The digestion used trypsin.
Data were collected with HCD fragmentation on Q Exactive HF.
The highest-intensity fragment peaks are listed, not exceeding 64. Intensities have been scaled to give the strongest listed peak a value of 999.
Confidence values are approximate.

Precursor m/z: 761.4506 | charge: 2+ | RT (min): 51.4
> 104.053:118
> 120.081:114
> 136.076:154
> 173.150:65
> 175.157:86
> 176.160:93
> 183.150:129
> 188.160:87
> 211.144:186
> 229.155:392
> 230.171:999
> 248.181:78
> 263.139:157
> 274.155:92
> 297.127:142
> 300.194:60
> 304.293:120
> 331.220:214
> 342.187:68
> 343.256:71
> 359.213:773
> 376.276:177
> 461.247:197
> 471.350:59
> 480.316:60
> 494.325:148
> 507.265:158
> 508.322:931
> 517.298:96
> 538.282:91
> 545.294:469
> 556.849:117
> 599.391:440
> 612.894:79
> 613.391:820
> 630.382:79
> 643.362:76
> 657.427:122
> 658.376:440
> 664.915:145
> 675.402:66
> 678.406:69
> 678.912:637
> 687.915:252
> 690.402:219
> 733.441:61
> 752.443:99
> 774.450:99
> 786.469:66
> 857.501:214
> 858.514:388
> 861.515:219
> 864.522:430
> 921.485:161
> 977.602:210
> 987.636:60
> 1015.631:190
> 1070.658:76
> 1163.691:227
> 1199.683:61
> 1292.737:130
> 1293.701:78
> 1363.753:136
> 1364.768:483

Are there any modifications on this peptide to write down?
Reportable modification: yes; a TMT 6/10/11-plex tag on the N-terminus and a TMT 6/10/11-plex tag on K4.

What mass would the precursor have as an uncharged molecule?
1520.887 Da, found by subtracting 1.00728 from the m/z and multiplying the difference by 2.

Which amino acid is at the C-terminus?
F, that is, phenylalanine.

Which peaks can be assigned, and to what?
104.053 (M immonium) | 120.081 (F immonium) | 183.150 (internal-PI-CO) | 211.144 (internal-PI) | 230.171 (intact tag) | 297.127 (y(2)) | 331.220 (a(1)) | 342.187 (internal-PIM) | 359.213 (b(1)) | 471.350 (internal-IK[TMT6plex]) | 507.265 (y(4)) | 508.322 (b(4)²⁺) | 517.298 (a(2)) | 545.294 (b(2)) | 556.849 (b(5)²⁺) | 613.391 (b(6)²⁺) | 630.382 (a(3)) | 657.427 (internal-WIK[TMT6plex]) | 658.376 (b(3)) | 678.912 (b(7)²⁺) | 752.443 (parent-H2O²⁺) | 864.522 (y(5)) | 977.602 (y(6)) | 987.636 (a(4)) | 1015.631 (b(4)) | 1163.691 (y(7))

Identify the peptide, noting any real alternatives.
[TMT6plex]-EWIK[TMT6plex]PIMF (firm, 99%)

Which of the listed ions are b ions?
b1, b2, b3, b4, b5, b6 and b7.

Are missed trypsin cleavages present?
The peptide contains none.

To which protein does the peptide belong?
Phosphoribosylformylglycinamidine synthase (Pfas, D4AB17), residues 419 to 426.